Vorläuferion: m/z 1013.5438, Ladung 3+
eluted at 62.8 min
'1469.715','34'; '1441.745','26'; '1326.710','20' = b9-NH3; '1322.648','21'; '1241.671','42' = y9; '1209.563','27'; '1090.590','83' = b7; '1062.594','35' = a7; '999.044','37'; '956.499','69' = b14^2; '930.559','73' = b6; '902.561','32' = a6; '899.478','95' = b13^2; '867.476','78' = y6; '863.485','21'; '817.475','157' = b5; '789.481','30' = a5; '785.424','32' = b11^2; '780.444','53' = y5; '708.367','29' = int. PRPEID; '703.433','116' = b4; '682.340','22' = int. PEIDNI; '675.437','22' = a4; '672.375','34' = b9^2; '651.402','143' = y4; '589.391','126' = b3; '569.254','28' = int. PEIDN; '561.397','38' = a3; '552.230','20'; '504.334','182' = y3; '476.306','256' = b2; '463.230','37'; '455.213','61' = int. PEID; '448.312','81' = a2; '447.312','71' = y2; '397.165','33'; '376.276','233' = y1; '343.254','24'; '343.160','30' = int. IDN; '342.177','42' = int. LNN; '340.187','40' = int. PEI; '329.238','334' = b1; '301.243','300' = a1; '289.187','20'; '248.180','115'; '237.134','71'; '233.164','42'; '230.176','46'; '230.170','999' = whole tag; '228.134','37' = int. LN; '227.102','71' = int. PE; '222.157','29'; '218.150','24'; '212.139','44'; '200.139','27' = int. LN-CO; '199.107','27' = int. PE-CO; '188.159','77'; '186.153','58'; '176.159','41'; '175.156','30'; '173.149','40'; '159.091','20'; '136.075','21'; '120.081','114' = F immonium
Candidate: [TMT6plex]-VFLNNLC[Carbamidomethyl]PRPEIDNIFSEFGAK[TMT6plex]
Posterior probability: 99%
Lower-ranked matches: nothing close
PTMs: a TMT 6/10/11-plex tag on the N-terminus, carbamidomethylation on C7 and a TMT 6/10/11-plex tag on K22 | Elemental formula: C133[13C]8H218N32[15N]2O38S | Precursor error: -0.2 ppm | Intensity explained: 82% | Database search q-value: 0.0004 | Protein match: 1-phosphatidylinositol 4,5-bisphosphate phosphodiesterase beta-1 (Plcb1, P10687) | Taxon: Rattus norvegicus | Precursor neutral mass: 3037.610 Da

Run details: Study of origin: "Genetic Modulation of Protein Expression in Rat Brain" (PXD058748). Source species: Rattus norvegicus. The sample: material: whole brain. Cleaved with trypsin. Setup: Orbitrap Fusion, HCD.